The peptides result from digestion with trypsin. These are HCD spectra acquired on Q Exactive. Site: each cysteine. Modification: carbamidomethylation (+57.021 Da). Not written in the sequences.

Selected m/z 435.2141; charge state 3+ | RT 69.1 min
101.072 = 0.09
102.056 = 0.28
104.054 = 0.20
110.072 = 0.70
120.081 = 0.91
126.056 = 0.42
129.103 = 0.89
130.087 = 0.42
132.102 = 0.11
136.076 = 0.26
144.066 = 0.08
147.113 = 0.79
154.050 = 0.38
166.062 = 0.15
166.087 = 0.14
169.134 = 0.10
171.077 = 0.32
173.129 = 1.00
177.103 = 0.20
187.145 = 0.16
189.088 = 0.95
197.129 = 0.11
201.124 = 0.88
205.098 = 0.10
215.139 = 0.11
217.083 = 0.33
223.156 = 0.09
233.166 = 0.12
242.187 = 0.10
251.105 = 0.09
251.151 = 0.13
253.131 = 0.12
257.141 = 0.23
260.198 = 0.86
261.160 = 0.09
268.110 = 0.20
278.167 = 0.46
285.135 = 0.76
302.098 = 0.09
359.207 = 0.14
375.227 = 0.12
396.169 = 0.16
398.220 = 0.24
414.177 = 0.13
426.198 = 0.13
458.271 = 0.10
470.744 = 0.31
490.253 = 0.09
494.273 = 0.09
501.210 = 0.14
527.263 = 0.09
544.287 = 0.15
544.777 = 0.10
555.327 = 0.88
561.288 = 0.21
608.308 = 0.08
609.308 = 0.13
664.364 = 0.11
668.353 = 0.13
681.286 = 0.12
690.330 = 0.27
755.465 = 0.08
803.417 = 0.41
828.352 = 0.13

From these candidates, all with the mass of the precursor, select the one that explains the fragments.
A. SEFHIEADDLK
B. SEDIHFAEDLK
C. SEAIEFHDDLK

Answer: A
The counts of b and y ions that match are 11 for A, 4 for B and 5 for C.

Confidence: 99%
Fragment annotation:
imm(E)	102.056
imm(H)	110.072
imm(F)	120.081
y1-H2O	129.103
y1-NH3	130.087
y1	147.113
a2	189.088
b2	217.083
y2-H2O	242.187
b4++	251.105
y2	260.198
ADD internal	302.098
y3	375.227
EFH-H2O internal	396.169
FHI internal	398.220
EFH internal	414.177
y8++	470.744
y4	490.253
b4	501.210
EFHI internal	527.263
y5	561.288
y6	690.330
y7	803.417